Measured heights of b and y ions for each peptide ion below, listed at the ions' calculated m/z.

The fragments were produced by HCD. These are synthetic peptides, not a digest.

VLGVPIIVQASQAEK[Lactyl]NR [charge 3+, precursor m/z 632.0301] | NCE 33
175.12 17 y1
213.16 73 b2
270.18 100 b3
289.16 19 y2
345.18 2 y5^2
369.25 26 b4
452.73 2 y7^2
466.30 4 b5
489.28 33 y3
552.28 2 y9^2
579.39 22 b6
601.81 2 y10^2
618.32 50 y4
689.36 87 y5
692.47 27 b7
763.42 13 y13^2
791.54 5 b8
817.42 43 y6
904.45 86 y7
919.60 3 b9
975.49 87 y8
1103.54 71 y9
1202.61 59 y10
1315.70 32 y11
1428.78 4 y12
1525.83 2 y13

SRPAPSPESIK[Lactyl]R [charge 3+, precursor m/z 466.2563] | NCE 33
175.12 27 y1
206.62 1 b4^2
244.14 12 b2
244.66 1 y3^2
255.15 17 b5^2
288.18 1 y4^2
298.66 4 b6^2
341.19 6 b3
347.19 3 b7^2
375.24 19 y2
401.23 26 y6^2
411.71 1 b8^2
412.23 84 b4
488.32 16 y3
509.28 2 b5
575.35 100 y4
596.32 81 b6
704.39 60 y5
801.45 48 y6
822.41 4 b8
888.48 8 y7

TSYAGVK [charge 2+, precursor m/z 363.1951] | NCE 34
147.11 46 y1
189.09 5 b2
246.18 5 y2
269.16 100 y5^2
303.20 9 y3

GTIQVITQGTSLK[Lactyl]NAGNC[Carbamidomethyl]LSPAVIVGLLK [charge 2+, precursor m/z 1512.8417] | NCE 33
400.22 52 b4
430.30 51 y4
499.29 51 b5
529.37 39 y5
642.45 61 y6
909.61 100 y9
996.65 32 y10

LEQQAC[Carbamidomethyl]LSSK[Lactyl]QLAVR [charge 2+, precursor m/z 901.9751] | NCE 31
175.12 100 y1
243.13 22 b2
274.19 11 y2
345.22 10 y3
371.19 11 b3
437.26 1 y7^2
458.31 6 y4
499.25 2 b4
570.29 4 b5
586.37 8 y5
729.87 1 b12^2
780.91 2 y13^2
786.48 10 y6
873.52 18 y7
930.43 1 b8
960.55 34 y8
1073.63 14 y9
1217.58 2 b10